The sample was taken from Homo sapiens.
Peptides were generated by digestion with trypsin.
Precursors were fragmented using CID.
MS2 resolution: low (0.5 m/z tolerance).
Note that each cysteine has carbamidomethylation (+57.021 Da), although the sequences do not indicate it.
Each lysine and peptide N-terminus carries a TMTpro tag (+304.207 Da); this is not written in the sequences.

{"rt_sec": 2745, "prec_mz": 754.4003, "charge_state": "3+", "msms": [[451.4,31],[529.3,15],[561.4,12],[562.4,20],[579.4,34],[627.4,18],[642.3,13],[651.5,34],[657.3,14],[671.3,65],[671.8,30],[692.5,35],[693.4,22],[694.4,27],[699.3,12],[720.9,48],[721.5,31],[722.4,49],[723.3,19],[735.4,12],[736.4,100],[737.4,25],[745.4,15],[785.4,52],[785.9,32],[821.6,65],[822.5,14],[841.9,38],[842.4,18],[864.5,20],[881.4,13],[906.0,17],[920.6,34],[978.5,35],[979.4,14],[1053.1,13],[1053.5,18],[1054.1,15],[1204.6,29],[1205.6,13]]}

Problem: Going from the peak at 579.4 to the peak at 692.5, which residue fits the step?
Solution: For a gap of 113.1, the match is leucine or isoleucine (L/I), with residue mass 113.1.

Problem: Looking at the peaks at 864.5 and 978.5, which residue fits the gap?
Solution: Subtraction gives 114.0, which matches the residue mass of asparagine (N) (114.0).

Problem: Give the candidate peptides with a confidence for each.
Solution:
1. TAEEENPEHVEIQK	99%

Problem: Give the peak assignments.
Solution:
451.4  y1
579.4  y2
692.5  y3
821.6  y4
920.6  y5
642.3  y8 2+
699.3  y9 2+
735.4  b4
864.5  b5
978.5  b6
1204.6  b8
671.3  b9 2+
720.9  b10 2+
785.4  b11 2+
841.9  b12 2+
906.0  b13 2+
561.4  y2-H2O
562.4  y2-NH3
529.3  y6 2+ or b7-H2O 2+
822.5  y4 isotope
979.4  b6 isotope
1205.6  b8 isotope